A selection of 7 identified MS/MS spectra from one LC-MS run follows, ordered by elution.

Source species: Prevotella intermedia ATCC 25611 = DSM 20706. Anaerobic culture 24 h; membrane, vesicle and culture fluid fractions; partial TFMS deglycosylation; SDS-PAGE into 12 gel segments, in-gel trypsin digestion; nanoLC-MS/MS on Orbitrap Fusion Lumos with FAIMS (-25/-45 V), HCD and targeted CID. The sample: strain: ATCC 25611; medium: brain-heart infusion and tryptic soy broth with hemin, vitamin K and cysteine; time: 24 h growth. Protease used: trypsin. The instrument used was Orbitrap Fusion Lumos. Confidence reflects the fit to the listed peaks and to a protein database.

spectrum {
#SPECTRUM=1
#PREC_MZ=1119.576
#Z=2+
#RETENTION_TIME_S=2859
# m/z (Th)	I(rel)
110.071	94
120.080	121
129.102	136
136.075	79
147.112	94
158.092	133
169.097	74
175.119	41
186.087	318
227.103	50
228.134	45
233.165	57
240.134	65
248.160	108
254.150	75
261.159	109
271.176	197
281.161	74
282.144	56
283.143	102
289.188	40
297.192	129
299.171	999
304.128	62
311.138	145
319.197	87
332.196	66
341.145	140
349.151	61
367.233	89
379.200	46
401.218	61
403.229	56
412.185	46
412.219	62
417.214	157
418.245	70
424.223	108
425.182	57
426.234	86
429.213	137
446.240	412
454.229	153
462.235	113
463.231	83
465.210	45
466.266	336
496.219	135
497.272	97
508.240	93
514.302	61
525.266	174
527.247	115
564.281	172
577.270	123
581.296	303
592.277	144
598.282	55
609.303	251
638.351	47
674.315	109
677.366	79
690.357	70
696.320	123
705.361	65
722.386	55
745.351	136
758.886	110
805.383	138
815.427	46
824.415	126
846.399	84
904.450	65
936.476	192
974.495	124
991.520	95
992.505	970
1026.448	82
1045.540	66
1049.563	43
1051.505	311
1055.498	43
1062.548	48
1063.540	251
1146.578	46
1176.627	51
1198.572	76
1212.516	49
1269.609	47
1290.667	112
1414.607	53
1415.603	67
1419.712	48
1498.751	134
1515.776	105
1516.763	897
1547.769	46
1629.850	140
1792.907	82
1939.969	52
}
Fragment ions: 120.08 -> imm. F, 129.10 -> y1-H2O, 136.08 -> imm. Y, 147.11 -> y1, 158.09 -> a2, 169.10 -> internal AP, 186.09 -> b2, 227.10 -> internal PE, 228.13 -> internal NL, 233.17 -> internal LF-CO, 240.13 -> internal APA, 248.16 -> y2, 261.16 -> internal LF, 271.18 -> a3, 281.16 -> b3-H2O, 282.14 -> b3-NH3, 283.14 -> internal FY-CO, 297.19 -> internal PAK, 299.17 -> b3, 311.14 -> internal FY, 319.20 -> y3, 332.20 -> internal ALF, 341.15 -> internal PEN, 412.22 -> internal PAKD, 418.25 -> a4, 424.22 -> internal LFY, 429.21 -> b4-NH3, 446.24 -> b4, 454.23 -> internal LPEN, 466.27 -> y4, 525.27 -> internal PENLA, 527.25 -> internal PAKDN(+0.98), 581.30 -> y5, 592.28 -> b5-NH3, 609.30 -> b5, 674.32 -> internal PAKDN(+0.98)F, 696.32 -> y6, 705.36 -> b6-NH3, 722.39 -> b6, 758.89 -> y14(2+), 815.43 -> y15(2+), 824.42 -> y7, 974.50 -> y9-H2O, 992.51 -> y9, 1045.54 -> y10-H2O, 1062.55 -> y19(2+), 1063.54 -> y10, 1176.63 -> y11, 1290.67 -> y12, 1419.71 -> y13, 1498.75 -> y14-H2O, 1516.76 -> y14, 1629.85 -> y15, 1792.91 -> y16, 1939.97 -> y17
Putative peptide: NALFYLPENLAPAKDN(+0.98)FATK
How sure: 0.99

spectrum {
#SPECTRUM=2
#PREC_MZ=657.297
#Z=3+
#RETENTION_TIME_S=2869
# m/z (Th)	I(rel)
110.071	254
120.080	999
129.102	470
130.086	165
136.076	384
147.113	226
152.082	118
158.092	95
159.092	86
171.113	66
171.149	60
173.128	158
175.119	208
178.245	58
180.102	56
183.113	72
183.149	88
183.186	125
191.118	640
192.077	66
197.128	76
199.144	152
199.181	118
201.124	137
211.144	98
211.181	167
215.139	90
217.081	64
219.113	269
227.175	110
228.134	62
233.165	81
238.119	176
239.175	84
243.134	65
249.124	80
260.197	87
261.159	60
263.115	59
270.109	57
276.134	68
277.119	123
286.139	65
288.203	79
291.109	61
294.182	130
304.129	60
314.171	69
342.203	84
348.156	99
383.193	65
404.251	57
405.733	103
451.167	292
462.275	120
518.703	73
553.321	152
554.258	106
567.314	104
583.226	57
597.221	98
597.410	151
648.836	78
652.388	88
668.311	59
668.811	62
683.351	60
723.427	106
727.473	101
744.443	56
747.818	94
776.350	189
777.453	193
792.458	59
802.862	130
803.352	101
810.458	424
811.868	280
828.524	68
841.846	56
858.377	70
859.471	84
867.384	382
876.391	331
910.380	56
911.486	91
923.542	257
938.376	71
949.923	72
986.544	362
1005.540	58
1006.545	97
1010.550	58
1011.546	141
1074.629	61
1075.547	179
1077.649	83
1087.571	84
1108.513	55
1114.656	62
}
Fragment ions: 120.08 -> imm. F, 129.10 -> y1-H2O, 130.09 -> y1-NH3, 136.08 -> imm. Y, 147.11 -> y1, 191.12 -> a2, 219.11 -> b2, 260.20 -> y2, 348.16 -> b3, 404.25 -> y4, 554.26 -> y9(2+), 567.31 -> y5, 668.31 -> y11(2+), 668.81 -> y11(2+) isotope, 776.35 -> y13(2+), 777.45 -> y7, 802.86 -> y14-H2O(2+), 803.35 -> y14-NH3(2+), 811.87 -> y14(2+), 867.38 -> y15-H2O(2+), 876.39 -> y15(2+), 949.92 -> y16(2+)
Putative peptide: AFEASELDYEPLYGSLK, carrying a calcium ion in place of two protons (+37.947 Da) at an undetermined site
How sure: 0.90

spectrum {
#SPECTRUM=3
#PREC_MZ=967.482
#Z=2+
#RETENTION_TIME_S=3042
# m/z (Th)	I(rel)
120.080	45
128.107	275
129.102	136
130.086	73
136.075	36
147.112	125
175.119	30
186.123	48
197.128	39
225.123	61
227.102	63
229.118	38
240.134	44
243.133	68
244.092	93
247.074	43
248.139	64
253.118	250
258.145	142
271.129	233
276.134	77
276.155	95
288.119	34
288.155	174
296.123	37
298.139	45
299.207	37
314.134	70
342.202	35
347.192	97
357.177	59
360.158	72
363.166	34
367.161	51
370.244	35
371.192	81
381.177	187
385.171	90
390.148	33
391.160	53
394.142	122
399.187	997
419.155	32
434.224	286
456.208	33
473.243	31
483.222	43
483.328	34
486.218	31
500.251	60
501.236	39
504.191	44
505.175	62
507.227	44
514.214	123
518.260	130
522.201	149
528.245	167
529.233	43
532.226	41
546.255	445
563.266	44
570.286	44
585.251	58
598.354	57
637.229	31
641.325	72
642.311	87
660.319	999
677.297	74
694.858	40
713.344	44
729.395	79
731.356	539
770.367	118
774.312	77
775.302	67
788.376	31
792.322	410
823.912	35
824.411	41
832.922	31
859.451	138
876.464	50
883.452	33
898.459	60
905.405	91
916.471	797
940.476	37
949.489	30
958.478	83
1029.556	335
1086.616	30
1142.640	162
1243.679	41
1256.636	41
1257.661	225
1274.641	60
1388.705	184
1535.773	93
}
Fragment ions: 120.08 -> imm. F, 128.11 -> a1, 129.10 -> y1-H2O, 130.09 -> y1-NH3, 147.11 -> y1, 186.12 -> internal GK, 227.10 -> internal PE, 229.12 -> internal DL, 243.13 -> a2, 244.09 -> internal DQ, 247.07 -> internal MD, 248.14 -> internal QF-CO, 253.12 -> b2-H2O, 258.15 -> y2-H2O, 271.13 -> b2, 276.13 -> internal QF, 276.16 -> y2, 288.12 -> internal ESA, 296.12 -> internal PES-H2O, 298.14 -> internal APE, 299.21 -> internal IGK, 314.13 -> internal PES, 342.20 -> internal DLI, 347.19 -> y3, 360.16 -> internal MDL, 370.24 -> internal IGKA, 371.19 -> a3, 381.18 -> b3-H2O, 385.17 -> internal APES, 391.16 -> internal DQF, 394.14 -> internal FMD, 399.19 -> b3, 434.22 -> y4, 473.24 -> internal MDLI, 507.23 -> internal FMDL, 514.21 -> internal PESAE, 518.26 -> a4, 522.20 -> internal DQFM, 528.25 -> b4-H2O, 529.23 -> b4-NH3, 546.26 -> b4, 563.27 -> y5, 642.31 -> y6-H2O, 660.32 -> y6, 677.30 -> b5, 694.86 -> y13(2+), 713.34 -> y7-H2O, 731.36 -> y7, 774.31 -> b6-H2O, 775.30 -> b6-NH3, 792.32 -> b6, 823.91 -> y15-NH3(2+), 824.41 -> y15-NH3(2+) isotope, 859.45 -> y8, 898.46 -> y9-H2O, 905.41 -> b7, 916.47 -> y9, 958.48 -> prec-H2O(2+), 1029.56 -> y10, 1142.64 -> y11, 1256.64 -> b11-H2O, 1257.66 -> y12, 1274.64 -> b11, 1388.71 -> y13, 1535.77 -> y14
Putative peptide: (+42.01)-LDQFMDLIGKAPESAEK
How sure: 0.85

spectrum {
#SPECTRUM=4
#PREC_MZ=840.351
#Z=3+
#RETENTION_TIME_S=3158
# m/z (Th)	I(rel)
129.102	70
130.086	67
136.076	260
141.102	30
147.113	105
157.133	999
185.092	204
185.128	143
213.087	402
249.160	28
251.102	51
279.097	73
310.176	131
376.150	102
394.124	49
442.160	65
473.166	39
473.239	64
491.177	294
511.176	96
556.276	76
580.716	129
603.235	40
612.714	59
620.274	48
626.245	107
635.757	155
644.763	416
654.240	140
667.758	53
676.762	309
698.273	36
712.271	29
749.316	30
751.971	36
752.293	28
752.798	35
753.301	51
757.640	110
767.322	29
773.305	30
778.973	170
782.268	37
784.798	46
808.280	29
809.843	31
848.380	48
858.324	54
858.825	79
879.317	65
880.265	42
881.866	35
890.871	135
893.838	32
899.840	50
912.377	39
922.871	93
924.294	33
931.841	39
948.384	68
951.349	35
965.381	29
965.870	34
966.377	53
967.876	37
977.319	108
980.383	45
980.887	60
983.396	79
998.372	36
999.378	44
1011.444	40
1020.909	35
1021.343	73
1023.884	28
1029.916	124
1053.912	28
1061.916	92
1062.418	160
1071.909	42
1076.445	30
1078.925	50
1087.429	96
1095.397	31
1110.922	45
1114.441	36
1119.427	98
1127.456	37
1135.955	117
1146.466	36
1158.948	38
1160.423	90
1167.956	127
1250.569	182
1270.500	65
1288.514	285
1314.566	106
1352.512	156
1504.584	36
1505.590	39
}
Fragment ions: 129.10 -> y1-H2O, 130.09 -> y1-NH3, 136.08 -> imm. Y, 147.11 -> y1, 157.13 -> a2, 185.13 -> b2, 310.18 -> y2, 376.15 -> internal PDY, 394.12 -> internal DYD, 442.16 -> internal YDY, 473.24 -> y3, 491.18 -> internal PDYD, 556.28 -> y4-CH4SO, 620.27 -> y4, 654.24 -> internal PDYDY, 749.32 -> y5, 752.80 -> y12-CH4SO(2+), 753.30 -> y12-CH4SO(2+) isotope, 767.32 -> internal PDYDYI, 778.97 -> y18(3+), 784.80 -> y12(2+), 848.38 -> y6-CH4SO, 890.87 -> y14-CH4SO(2+), 912.38 -> y6, 922.87 -> y14(2+), 948.38 -> y15-CH4SO(2+), 980.38 -> y15(2+), 980.89 -> y15(2+) isotope, 1011.44 -> y7-CH4SO, 1029.92 -> y16-CH4SO(2+), 1061.92 -> y16(2+), 1062.42 -> y16(2+) isotope, 1087.43 -> y17-CH4SO(2+), 1110.92 -> y17-NH3(2+), 1119.43 -> y17(2+), 1135.96 -> y18-CH4SO(2+), 1146.47 -> y8, 1158.95 -> y18-H2O(2+), 1167.96 -> y18(2+), 1250.57 -> y10-CH4SO, 1314.57 -> y10
Putative peptide: AIPDYDYITDPAAYYEM(+15.99)YYK and a potassium ion in place of a proton (+37.956 Da), position not fixed by the fragments
How sure: 0.90

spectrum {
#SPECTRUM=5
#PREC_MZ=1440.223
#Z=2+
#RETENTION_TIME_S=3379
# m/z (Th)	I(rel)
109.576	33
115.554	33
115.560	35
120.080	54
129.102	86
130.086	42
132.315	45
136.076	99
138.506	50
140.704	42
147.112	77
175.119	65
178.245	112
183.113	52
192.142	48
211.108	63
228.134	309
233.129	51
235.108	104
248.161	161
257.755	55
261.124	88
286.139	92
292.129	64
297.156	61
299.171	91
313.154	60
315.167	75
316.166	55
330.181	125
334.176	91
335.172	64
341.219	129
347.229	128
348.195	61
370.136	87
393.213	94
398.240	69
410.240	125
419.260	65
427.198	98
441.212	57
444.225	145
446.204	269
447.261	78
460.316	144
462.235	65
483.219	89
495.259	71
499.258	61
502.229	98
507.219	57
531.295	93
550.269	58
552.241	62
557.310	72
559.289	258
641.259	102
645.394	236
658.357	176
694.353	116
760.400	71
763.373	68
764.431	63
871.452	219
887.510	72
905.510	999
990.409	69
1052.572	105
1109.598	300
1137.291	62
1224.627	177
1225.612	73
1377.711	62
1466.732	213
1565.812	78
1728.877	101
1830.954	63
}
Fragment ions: 120.08 -> imm. F, 129.10 -> y1-H2O, 130.09 -> y1-NH3, 136.08 -> imm. Y, 147.11 -> y1, 211.11 -> b2-NH3, 228.13 -> b2, 233.13 -> internal PY-CO, 235.11 -> internal SF, 248.16 -> y2, 261.12 -> internal PY, 286.14 -> internal VAD, 292.13 -> internal YQ, 297.16 -> internal NLS-H2O, 299.17 -> internal GQI, 315.17 -> internal NLS, 316.17 -> internal SFV-H2O, 330.18 -> internal LSF-H2O, 334.18 -> internal SFV, 341.22 -> b3, 347.23 -> y3, 348.20 -> internal LSF, 398.24 -> internal GQIV, 410.24 -> b4-H2O, 446.20 -> internal PYGQ, 447.26 -> internal LSFV, 460.32 -> y4, 462.24 -> internal NLSF, 557.31 -> b5-H2O, 559.29 -> internal PYGQI, 645.39 -> y6, 658.36 -> internal PYGQIV, 887.51 -> y8-H2O, 905.51 -> y8, 1052.57 -> y9, 1109.60 -> y10, 1224.63 -> y11, 1466.73 -> y13, 1565.81 -> y14, 1728.88 -> y15
Putative peptide: LNLSFVADYQYVNQN(+0.98)GFPYGQIVTK
How sure: 0.98

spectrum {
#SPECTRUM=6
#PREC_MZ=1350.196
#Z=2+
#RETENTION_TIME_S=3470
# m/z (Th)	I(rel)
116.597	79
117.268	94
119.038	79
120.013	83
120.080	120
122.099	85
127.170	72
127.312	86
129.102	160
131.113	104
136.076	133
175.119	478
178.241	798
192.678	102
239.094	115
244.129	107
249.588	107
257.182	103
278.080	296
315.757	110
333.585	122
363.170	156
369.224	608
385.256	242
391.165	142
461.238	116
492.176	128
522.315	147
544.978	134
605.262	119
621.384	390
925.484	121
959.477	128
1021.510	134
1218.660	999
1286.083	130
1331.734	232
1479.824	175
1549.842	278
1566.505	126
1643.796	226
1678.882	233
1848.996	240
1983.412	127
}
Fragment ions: 120.08 -> imm. F, 175.12 -> y1, 278.08 -> b3, 363.17 -> a4, 385.26 -> y3, 391.17 -> b4, 461.24 -> internal VDVF, 522.32 -> y4, 605.26 -> b6, 621.38 -> y5, 1021.51 -> b10, 1218.66 -> y11, 1331.73 -> y12, 1549.84 -> y14, 1678.88 -> y15, 1849.00 -> y17
Putative peptide: GGM(+31.99)IVDVFGIEAFLPGSQIDVHPIR
How sure: 0.85

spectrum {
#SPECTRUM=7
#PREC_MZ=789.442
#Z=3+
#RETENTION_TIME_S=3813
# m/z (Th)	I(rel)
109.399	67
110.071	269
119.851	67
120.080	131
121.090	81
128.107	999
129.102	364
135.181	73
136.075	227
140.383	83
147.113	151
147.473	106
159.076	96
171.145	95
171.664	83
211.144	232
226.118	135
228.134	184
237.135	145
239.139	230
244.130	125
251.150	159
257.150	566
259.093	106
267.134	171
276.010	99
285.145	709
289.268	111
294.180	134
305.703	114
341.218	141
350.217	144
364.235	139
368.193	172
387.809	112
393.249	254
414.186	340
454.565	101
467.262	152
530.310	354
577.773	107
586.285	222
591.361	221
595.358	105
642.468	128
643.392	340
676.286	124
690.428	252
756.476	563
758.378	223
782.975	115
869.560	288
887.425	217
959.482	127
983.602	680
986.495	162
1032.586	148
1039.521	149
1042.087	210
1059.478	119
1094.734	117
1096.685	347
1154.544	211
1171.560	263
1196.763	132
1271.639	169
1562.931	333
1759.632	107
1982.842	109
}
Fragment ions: 110.07 -> imm. H, 120.08 -> imm. F, 128.11 -> a1, 129.10 -> y1-H2O, 147.11 -> y1, 228.13 -> internal IN, 237.14 -> internal HV, 244.13 -> internal DK, 251.15 -> internal IH, 257.15 -> a2, 259.09 -> internal EE, 267.13 -> b2-H2O, 285.15 -> b2, 294.18 -> y2, 341.22 -> internal INI, 350.22 -> internal IHV, 364.24 -> internal IIH, 368.19 -> internal PGVN, 393.25 -> y3, 414.19 -> b3, 467.26 -> internal PGVNV, 530.31 -> y4, 577.77 -> b10-NH3(2+), 586.29 -> b10(2+), 643.39 -> y5, 676.29 -> b5, 756.48 -> y6, 869.56 -> y7, 983.60 -> y8, 1032.59 -> y18-H2O(2+), 1096.69 -> y9, 1154.54 -> b10-NH3, 1171.56 -> b10, 1562.93 -> y14
Putative peptide: (+42.01)-LEEFDKPGVNVINIIIHVFK
How sure: 0.85